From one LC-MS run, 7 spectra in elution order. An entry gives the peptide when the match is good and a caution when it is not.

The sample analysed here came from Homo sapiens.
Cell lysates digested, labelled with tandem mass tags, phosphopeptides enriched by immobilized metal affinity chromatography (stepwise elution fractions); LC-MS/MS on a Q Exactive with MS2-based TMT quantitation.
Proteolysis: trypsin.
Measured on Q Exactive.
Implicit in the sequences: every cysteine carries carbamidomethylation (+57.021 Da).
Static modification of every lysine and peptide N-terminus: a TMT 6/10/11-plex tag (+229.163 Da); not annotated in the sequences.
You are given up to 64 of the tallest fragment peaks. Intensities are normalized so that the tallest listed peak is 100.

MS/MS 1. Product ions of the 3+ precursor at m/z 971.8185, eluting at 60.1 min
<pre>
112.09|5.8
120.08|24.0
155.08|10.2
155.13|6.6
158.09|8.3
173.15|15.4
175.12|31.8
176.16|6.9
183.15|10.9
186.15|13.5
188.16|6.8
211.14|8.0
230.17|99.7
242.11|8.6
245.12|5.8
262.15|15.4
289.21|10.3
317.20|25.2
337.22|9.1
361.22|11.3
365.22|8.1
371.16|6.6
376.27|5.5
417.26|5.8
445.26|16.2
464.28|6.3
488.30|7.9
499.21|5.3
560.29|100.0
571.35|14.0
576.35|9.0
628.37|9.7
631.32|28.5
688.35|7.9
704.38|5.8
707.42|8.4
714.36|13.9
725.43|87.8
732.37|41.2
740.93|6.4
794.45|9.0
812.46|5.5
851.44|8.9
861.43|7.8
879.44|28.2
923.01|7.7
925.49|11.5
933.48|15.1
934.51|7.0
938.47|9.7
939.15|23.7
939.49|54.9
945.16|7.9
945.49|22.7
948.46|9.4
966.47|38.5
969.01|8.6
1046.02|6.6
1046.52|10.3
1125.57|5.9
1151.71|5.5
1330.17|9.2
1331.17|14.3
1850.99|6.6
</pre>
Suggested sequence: SQDATFSPGSEQAEKS[+79.9663]PGPIVSR
Estimated confidence: 0.98
Also possible: nothing close
Modified residues: phosphorylation on S16 | Elemental formula: C116[13C]8H200N31[15N]2O45P | Intensity explained: 82% | Protein's organism: Homo sapiens | Observed mass: 2912.434 Da
Assigned peaks:
<pre>
112.09|5.8 R-NH3 immonium
120.08|24.0 F immonium
155.08|10.2 internal PG
155.13|6.6 ?
158.09|8.3 y1-NH3
173.15|15.4 ?
175.12|31.8 y1
176.16|6.9 ?
183.15|10.9 internal PI-CO
186.15|13.5 ?
188.16|6.8 ?
211.14|8.0 internal PI
230.17|99.7 cleaved tag
242.11|8.6 internal SPG
245.12|5.8 y2-NH3
262.15|15.4 y2
289.21|10.3 a1
317.20|25.2 b1
337.22|9.1 ?
361.22|11.3 y3
365.22|8.1 internal PGPI
371.16|6.6 internal PGSE
376.27|5.5 ?
417.26|5.8 a2
445.26|16.2 b2
464.28|6.3 internal PGPIV
488.30|7.9 ?
499.21|5.3 internal PGSEQ
560.29|100.0 b3
571.35|14.0 y5
576.35|9.0 y9-H3PO4^2
628.37|9.7 y6
631.32|28.5 b4
688.35|7.9 ?
704.38|5.8 a5
707.42|8.4 y7-H2O
714.36|13.9 b5-H2O
725.43|87.8 y7
732.37|41.2 b5
740.93|6.4 ?
794.45|9.0 y8-H3PO4
812.46|5.5 ?
851.44|8.9 a6
861.43|7.8 b6-H2O
879.44|28.2 b6
923.01|7.7 ?
925.49|11.5 y16-H3PO4^2
933.48|15.1 ?
934.51|7.0 ?
938.47|9.7 a7
939.15|23.7 prec-H3PO4^3
939.49|54.9 prec-H3PO4^3 13C
945.16|7.9 ?
945.49|22.7 ?
948.46|9.4 b7-H2O
966.47|38.5 b7
969.01|8.6 y17-H3PO4^2
1046.02|6.6 b16-H3PO4^2
1046.52|10.3 b16-H3PO4^2 13C
1125.57|5.9 ?
1151.71|5.5 y9-H3PO4
1330.17|9.2 ?
1331.17|14.3 ?
1850.99|6.6 ?
</pre>

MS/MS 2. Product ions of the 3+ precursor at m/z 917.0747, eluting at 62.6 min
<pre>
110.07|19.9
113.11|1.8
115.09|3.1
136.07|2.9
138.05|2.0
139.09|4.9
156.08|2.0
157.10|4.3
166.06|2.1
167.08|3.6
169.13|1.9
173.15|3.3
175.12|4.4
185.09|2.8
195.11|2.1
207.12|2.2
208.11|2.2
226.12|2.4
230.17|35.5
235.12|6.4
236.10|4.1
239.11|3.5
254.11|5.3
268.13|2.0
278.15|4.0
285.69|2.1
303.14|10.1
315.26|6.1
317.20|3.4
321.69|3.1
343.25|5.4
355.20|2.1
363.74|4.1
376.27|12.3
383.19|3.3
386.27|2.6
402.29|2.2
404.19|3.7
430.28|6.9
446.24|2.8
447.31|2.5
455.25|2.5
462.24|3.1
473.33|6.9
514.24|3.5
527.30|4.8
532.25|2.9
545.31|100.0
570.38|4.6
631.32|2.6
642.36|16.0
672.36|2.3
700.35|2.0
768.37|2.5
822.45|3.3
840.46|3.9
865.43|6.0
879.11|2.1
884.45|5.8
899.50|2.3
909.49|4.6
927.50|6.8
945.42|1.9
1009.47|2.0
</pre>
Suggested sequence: LSDPPTSPSS[+79.9663]PSQM[+15.9949]M[+15.9949]PHVQTHF
Estimated confidence: 0.50
Also possible: LSDPPTSPSSPS[+79.9663]QM[+15.9949]M[+15.9949]PHVQTHF, probability 0.15; LSDPPTSPS[+79.9663]SPSQM[+15.9949]M[+15.9949]PHVQTHF, probability 0.15; LSDPPTS[+79.9663]PSSPSQM[+15.9949]M[+15.9949]PHVQTHF, probability 0.15
These differ only in where the modification sits.
Protein's organism: Homo sapiens | Observed mass: 2748.202 Da
Assigned peaks (top candidate):
<pre>
110.07|19.9 H immonium
113.11|1.8 ?
115.09|3.1 ?
136.07|2.9 ?
138.05|2.0 ?
139.09|4.9 ?
156.08|2.0 ?
157.10|4.3 internal SP-CO
166.06|2.1 ?
167.08|3.6 internal SP-H2O
169.13|1.9 ?
173.15|3.3 ?
175.12|4.4 ?
185.09|2.8 internal SP
195.11|2.1 internal PP
207.12|2.2 internal PH-CO
208.11|2.2 ?
226.12|2.4 ?
230.17|35.5 cleaved tag
235.12|6.4 internal PH
236.10|4.1 ?
239.11|3.5 internal TH
254.11|5.3 ?
268.13|2.0 ?
278.15|4.0 ?
285.69|2.1 ?
303.14|10.1 y2
315.26|6.1 a1
317.20|3.4 ?
321.69|3.1 ?
343.25|5.4 b1
355.20|2.1 ?
363.74|4.1 ?
376.27|12.3 ?
383.19|3.3 internal PPTS
386.27|2.6 ?
402.29|2.2 a2
404.19|3.7 y3
430.28|6.9 b2
446.24|2.8 ?
447.31|2.5 ?
455.25|2.5 ?
462.24|3.1 internal PHVQ
473.33|6.9 ?
514.24|3.5 y4-H2O
527.30|4.8 b3-H2O
532.25|2.9 y4
545.31|100.0 b3
570.38|4.6 ?
631.32|2.6 y5
642.36|16.0 b4
672.36|2.3 ?
700.35|2.0 internal PHVQTH
768.37|2.5 y6
822.45|3.3 b6-H2O
840.46|3.9 b6
865.43|6.0 y7
879.11|2.1 ?
884.45|5.8 ?
899.50|2.3 a7
909.49|4.6 b7-H2O
927.50|6.8 b7
945.42|1.9 ?
1009.47|2.0 ?
</pre>

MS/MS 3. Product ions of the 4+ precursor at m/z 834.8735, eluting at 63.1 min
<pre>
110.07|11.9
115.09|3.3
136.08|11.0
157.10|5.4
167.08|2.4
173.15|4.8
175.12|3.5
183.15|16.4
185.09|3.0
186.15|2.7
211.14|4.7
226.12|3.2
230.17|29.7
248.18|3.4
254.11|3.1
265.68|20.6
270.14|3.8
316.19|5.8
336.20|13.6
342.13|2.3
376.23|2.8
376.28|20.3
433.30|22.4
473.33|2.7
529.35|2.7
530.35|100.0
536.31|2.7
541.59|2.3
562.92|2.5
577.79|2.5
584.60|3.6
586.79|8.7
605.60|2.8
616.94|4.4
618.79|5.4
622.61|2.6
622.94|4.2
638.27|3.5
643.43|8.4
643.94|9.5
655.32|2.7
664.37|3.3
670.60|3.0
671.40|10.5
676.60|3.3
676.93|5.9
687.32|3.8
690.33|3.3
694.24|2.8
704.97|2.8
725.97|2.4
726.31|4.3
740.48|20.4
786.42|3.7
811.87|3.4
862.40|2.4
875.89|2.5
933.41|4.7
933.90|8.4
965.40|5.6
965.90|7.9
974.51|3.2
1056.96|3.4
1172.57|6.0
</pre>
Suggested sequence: GRLDSSEM[+15.9949]DHS[+79.9663]ENEDYTMSSPLPGK
Estimated confidence: 0.40
Also possible: GRLDSSEM[+15.9949]DHSENEDYTMSS[+79.9663]PLPGK, probability 0.30; GRLDSSEM[+15.9949]DHSENEDYTMS[+79.9663]SPLPGK, probability 0.10; GRLDSSEM[+15.9949]DHSENEDYT[+79.9663]MSSPLPGK, probability 0.05
These differ only in where the modification sits.
Protein's organism: Homo sapiens | Observed mass: 3335.465 Da
Assigned peaks (top candidate):
<pre>
110.07|11.9 H immonium
115.09|3.3 ?
136.08|11.0 Y immonium
157.10|5.4 internal SP-CO
167.08|2.4 internal SP-H2O
173.15|4.8 ?
175.12|3.5 ?
183.15|16.4 internal PL-CO
185.09|3.0 internal SP
186.15|2.7 ?
211.14|4.7 internal PL
226.12|3.2 ?
230.17|29.7 cleaved tag
248.18|3.4 ?
254.11|3.1 ?
265.68|20.6 y3^2
270.14|3.8 ?
316.19|5.8 ?
336.20|13.6 b4^2
342.13|2.3 ?
376.23|2.8 ?
376.28|20.3 y1
433.30|22.4 y2
473.33|2.7 ?
529.35|2.7 ?
530.35|100.0 y3
536.31|2.7 ?
541.59|2.3 ?
562.92|2.5 ?
577.79|2.5 ?
584.60|3.6 ?
586.79|8.7 ?
605.60|2.8 ?
616.94|4.4 ?
618.79|5.4 b9^2
622.61|2.6 ?
622.94|4.2 ?
638.27|3.5 ?
643.43|8.4 y4
643.94|9.5 ?
655.32|2.7 ?
664.37|3.3 ?
670.60|3.0 ?
671.40|10.5 b4
676.60|3.3 b15^3
676.93|5.9 b15^3 13C
687.32|3.8 b10^2
690.33|3.3 ?
694.24|2.8 ?
704.97|2.8 ?
725.97|2.4 ?
726.31|4.3 ?
740.48|20.4 y5
786.42|3.7 ?
811.87|3.4 ?
862.40|2.4 ?
875.89|2.5 ?
933.41|4.7 ?
933.90|8.4 ?
965.40|5.6 y23^3
965.90|7.9 ?
974.51|3.2 b7
1056.96|3.4 ?
1172.57|6.0 b9-CH4SO
</pre>

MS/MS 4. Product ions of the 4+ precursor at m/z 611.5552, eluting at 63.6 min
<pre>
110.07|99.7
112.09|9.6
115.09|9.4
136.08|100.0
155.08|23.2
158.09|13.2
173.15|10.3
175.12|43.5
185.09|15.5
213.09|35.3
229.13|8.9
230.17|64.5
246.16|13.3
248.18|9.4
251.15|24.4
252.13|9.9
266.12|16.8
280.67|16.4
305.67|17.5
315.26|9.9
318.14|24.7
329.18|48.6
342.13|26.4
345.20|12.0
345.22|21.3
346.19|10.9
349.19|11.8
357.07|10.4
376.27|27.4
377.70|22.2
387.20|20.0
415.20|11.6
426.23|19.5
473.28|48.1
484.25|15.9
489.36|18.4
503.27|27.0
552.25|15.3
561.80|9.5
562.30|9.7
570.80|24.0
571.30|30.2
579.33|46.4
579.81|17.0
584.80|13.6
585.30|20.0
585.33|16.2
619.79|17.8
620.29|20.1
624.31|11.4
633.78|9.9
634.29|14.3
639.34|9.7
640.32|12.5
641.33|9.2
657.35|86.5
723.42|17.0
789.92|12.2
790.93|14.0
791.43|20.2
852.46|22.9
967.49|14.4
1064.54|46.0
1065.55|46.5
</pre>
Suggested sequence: DRSS[+79.9663]PPPGYIPDELHQVAR
Estimated confidence: 0.90
Also possible: DRS[+79.9663]SPPPGYIPDELHQVAR, probability 0.05
These differ only in where the modification sits.
Modified residues: phosphorylation on S4 | Elemental formula: C101[13C]4H165N29[15N]O35P | Intensity explained: 73% | Protein's organism: Homo sapiens | Observed mass: 2442.192 Da
Assigned peaks (top candidate):
<pre>
110.07|99.7 H immonium
112.09|9.6 R-NH3 immonium
115.09|9.4 ?
136.08|100.0 Y immonium
155.08|23.2 internal PG
158.09|13.2 y1-NH3
173.15|10.3 ?
175.12|43.5 y1
185.09|15.5 internal PD-CO
213.09|35.3 internal PD
229.13|8.9 y2-NH3
230.17|64.5 cleaved tag
246.16|13.3 y2
248.18|9.4 ?
251.15|24.4 b2^2
252.13|9.9 internal PPG
266.12|16.8 internal HQ
280.67|16.4 ?
305.67|17.5 y5^2
315.26|9.9 ?
318.14|24.7 internal PGY
329.18|48.6 b4-H3PO4^2
342.13|26.4 internal PDE
345.20|12.0 b1
345.22|21.3 y3
346.19|10.9 ?
349.19|11.8 internal PPPG
357.07|10.4 ?
376.27|27.4 ?
377.70|22.2 b5-H3PO4^2
387.20|20.0 ?
415.20|11.6 internal PPGY
426.23|19.5 b6-H3PO4^2
473.28|48.1 y4
484.25|15.9 y8^2
489.36|18.4 ?
503.27|27.0 b8-H3PO4^2
552.25|15.3 b8^2
561.80|9.5 ?
562.30|9.7 ?
570.80|24.0 ?
571.30|30.2 b3-NH3
579.33|46.4 ?
579.81|17.0 ?
584.80|13.6 b9-H3PO4^2
585.30|20.0 ?
585.33|16.2 ?
619.79|17.8 ?
620.29|20.1 ?
624.31|11.4 ?
633.78|9.9 b9^2
634.29|14.3 b9^2 13C
639.34|9.7 ?
640.32|12.5 ?
641.33|9.2 b10-H3PO4^2
657.35|86.5 b4-H3PO4
723.42|17.0 y6
789.92|12.2 ?
790.93|14.0 ?
791.43|20.2 ?
852.46|22.9 y7
967.49|14.4 y8
1064.54|46.0 y9
1065.55|46.5 y9 13C
</pre>

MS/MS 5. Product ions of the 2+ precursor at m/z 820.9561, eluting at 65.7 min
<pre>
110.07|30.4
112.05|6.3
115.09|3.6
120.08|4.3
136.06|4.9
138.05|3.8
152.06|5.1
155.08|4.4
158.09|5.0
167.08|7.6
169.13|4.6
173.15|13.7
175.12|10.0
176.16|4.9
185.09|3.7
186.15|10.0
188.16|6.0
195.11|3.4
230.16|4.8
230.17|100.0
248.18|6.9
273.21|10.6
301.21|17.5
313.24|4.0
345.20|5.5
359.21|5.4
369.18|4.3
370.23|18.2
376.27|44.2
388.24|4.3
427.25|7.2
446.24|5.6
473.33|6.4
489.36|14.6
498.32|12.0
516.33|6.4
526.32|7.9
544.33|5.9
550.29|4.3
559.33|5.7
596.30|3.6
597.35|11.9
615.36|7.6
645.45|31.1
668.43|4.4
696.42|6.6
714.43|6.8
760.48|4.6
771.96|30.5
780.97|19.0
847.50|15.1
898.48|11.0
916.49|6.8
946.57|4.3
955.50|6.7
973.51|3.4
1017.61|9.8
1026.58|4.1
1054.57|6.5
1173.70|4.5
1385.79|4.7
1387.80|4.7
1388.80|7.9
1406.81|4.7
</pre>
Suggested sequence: AS[+79.9663]GVAVSDGVIK
Estimated confidence: 0.99
Also possible: nothing close
Modified residues: phosphorylation on S2 | Elemental formula: C63[13C]8H124N15[15N]2O24P | Intensity explained: 56% | Protein's organism: Homo sapiens | Observed mass: 1639.898 Da
Assigned peaks:
<pre>
110.07|30.4 ?
112.05|6.3 ?
115.09|3.6 ?
120.08|4.3 ?
136.06|4.9 ?
138.05|3.8 ?
152.06|5.1 ?
155.08|4.4 ?
158.09|5.0 ?
167.08|7.6 ?
169.13|4.6 ?
173.15|13.7 ?
175.12|10.0 ?
176.16|4.9 ?
185.09|3.7 ?
186.15|10.0 ?
188.16|6.0 ?
195.11|3.4 ?
230.16|4.8 ?
230.17|100.0 cleaved tag
248.18|6.9 ?
273.21|10.6 a1
301.21|17.5 b1
313.24|4.0 ?
345.20|5.5 ?
359.21|5.4 ?
369.18|4.3 ?
370.23|18.2 b2-H3PO4
376.27|44.2 y1
388.24|4.3 ?
427.25|7.2 b3-H3PO4
446.24|5.6 ?
473.33|6.4 ?
489.36|14.6 y2
498.32|12.0 ?
516.33|6.4 ?
526.32|7.9 b4-H3PO4
544.33|5.9 ?
550.29|4.3 ?
559.33|5.7 ?
596.30|3.6 ?
597.35|11.9 b5-H3PO4
615.36|7.6 ?
645.45|31.1 y4
668.43|4.4 ?
696.42|6.6 b6-H3PO4
714.43|6.8 ?
760.48|4.6 y5
771.96|30.5 prec-H3PO4^2
780.97|19.0 ?
847.50|15.1 y6
898.48|11.0 b8-H3PO4
916.49|6.8 ?
946.57|4.3 y7
955.50|6.7 b9-H3PO4
973.51|3.4 ?
1017.61|9.8 y8
1026.58|4.1 ?
1054.57|6.5 b10-H3PO4
1173.70|4.5 y10
1385.79|4.7 ?
1387.80|4.7 ?
1388.80|7.9 ?
1406.81|4.7 ?
</pre>

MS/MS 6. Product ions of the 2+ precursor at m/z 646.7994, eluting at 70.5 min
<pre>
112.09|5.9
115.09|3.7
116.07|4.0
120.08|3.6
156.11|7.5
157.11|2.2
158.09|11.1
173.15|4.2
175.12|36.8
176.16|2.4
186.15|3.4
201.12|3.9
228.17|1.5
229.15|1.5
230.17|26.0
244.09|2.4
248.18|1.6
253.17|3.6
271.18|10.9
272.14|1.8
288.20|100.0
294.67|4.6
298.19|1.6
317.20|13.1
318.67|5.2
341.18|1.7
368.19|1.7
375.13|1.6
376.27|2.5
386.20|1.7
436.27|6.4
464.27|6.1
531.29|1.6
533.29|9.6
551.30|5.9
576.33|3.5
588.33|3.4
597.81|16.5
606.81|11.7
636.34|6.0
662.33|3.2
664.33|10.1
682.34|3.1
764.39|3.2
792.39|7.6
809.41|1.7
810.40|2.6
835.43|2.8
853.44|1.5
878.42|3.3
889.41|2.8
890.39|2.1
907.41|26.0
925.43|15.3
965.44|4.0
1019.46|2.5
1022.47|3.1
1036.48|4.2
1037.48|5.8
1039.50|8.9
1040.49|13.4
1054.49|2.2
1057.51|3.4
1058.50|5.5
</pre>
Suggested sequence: SFS[+79.9663]MQDLR
Estimated confidence: 0.99
Also possible: nothing close
Modified residues: phosphorylation on S3 | Elemental formula: C49[13C]4H87N13[15N]O19PS | Intensity explained: 64% | Protein's organism: Homo sapiens | Observed mass: 1291.584 Da
Assigned peaks:
<pre>
112.09|5.9 R-NH3 immonium
115.09|3.7 ?
116.07|4.0 ?
120.08|3.6 F immonium
156.11|7.5 ?
157.11|2.2 y1-H2O
158.09|11.1 y1-NH3
173.15|4.2 ?
175.12|36.8 y1
176.16|2.4 ?
186.15|3.4 ?
201.12|3.9 ?
228.17|1.5 ?
229.15|1.5 ?
230.17|26.0 cleaved tag
244.09|2.4 internal QD
248.18|1.6 ?
253.17|3.6 ?
271.18|10.9 y2-NH3
272.14|1.8 ?
288.20|100.0 y2
294.67|4.6 ?
298.19|1.6 ?
317.20|13.1 b1
318.67|5.2 ?
341.18|1.7 ?
368.19|1.7 ?
375.13|1.6 internal MQD
376.27|2.5 ?
386.20|1.7 y3-NH3
436.27|6.4 a2
464.27|6.1 b2
531.29|1.6 y4
533.29|9.6 b3-H3PO4
551.30|5.9 ?
576.33|3.5 ?
588.33|3.4 ?
597.81|16.5 prec-H3PO4^2
606.81|11.7 ?
636.34|6.0 ?
662.33|3.2 y5
664.33|10.1 b4-H3PO4
682.34|3.1 ?
764.39|3.2 ?
792.39|7.6 b5-H3PO4
809.41|1.7 ?
810.40|2.6 ?
835.43|2.8 ?
853.44|1.5 ?
878.42|3.3 y7-H3PO4
889.41|2.8 ?
890.39|2.1 ?
907.41|26.0 b6-H3PO4
925.43|15.3 ?
965.44|4.0 ?
1019.46|2.5 ?
1022.47|3.1 ?
1036.48|4.2 ?
1037.48|5.8 ?
1039.50|8.9 ?
1040.49|13.4 ?
1054.49|2.2 ?
1057.51|3.4 ?
1058.50|5.5 ?
</pre>

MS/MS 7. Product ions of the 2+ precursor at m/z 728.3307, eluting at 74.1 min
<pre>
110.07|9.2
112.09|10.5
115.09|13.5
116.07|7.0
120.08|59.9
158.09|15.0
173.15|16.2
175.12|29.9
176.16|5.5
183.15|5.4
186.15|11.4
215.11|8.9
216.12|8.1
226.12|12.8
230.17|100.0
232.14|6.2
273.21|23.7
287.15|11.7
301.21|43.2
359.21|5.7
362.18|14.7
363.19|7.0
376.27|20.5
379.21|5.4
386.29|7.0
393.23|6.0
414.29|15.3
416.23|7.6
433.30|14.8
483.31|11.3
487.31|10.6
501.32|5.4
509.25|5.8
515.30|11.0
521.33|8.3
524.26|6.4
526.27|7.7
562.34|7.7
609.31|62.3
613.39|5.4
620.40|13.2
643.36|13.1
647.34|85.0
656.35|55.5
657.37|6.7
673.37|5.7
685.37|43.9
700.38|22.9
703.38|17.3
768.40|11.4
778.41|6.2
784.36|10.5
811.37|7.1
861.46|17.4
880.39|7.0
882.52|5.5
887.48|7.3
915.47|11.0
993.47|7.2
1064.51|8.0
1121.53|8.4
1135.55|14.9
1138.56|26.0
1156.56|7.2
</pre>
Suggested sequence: AISS[+79.9663]DM[+15.9949]FFGR
Estimated confidence: 0.90
Also possible: AIS[+79.9663]SDM[+15.9949]FFGR, probability 0.10
These differ only in where the modification sits.
Modified residues: phosphorylation on S4 and oxidation on M6 | Elemental formula: C58[13C]4H96N14[15N]O21PS | Intensity explained: 45% | Protein's organism: Homo sapiens | Observed mass: 1454.647 Da
Assigned peaks (top candidate):
<pre>
110.07|9.2 ?
112.09|10.5 R-NH3 immonium
115.09|13.5 ?
116.07|7.0 ?
120.08|59.9 F immonium
158.09|15.0 y1-NH3
173.15|16.2 ?
175.12|29.9 y1
176.16|5.5 ?
183.15|5.4 ?
186.15|11.4 ?
215.11|8.9 y2-NH3
216.12|8.1 ?
226.12|12.8 ?
230.17|100.0 cleaved tag
232.14|6.2 y2
273.21|23.7 a1
287.15|11.7 ?
301.21|43.2 b1
359.21|5.7 ?
362.18|14.7 y3-NH3
363.19|7.0 ?
376.27|20.5 ?
379.21|5.4 y3
386.29|7.0 a2
393.23|6.0 ?
414.29|15.3 b2
416.23|7.6 ?
433.30|14.8 ?
483.31|11.3 b3-H2O
487.31|10.6 ?
501.32|5.4 b3
509.25|5.8 y4-NH3
515.30|11.0 ?
521.33|8.3 ?
524.26|6.4 ?
526.27|7.7 y4
562.34|7.7 ?
609.31|62.3 y5-CH4SO
613.39|5.4 ?
620.40|13.2 ?
643.36|13.1 ?
647.34|85.0 ?
656.35|55.5 ?
657.37|6.7 ?
673.37|5.7 ?
685.37|43.9 b5-H3PO4
700.38|22.9 ?
703.38|17.3 ?
768.40|11.4 ?
778.41|6.2 ?
784.36|10.5 ?
811.37|7.1 ?
861.46|17.4 ?
880.39|7.0 ?
882.52|5.5 ?
887.48|7.3 ?
915.47|11.0 ?
993.47|7.2 ?
1064.51|8.0 ?
1121.53|8.4 ?
1135.55|14.9 ?
1138.56|26.0 ?
1156.56|7.2 ?
</pre>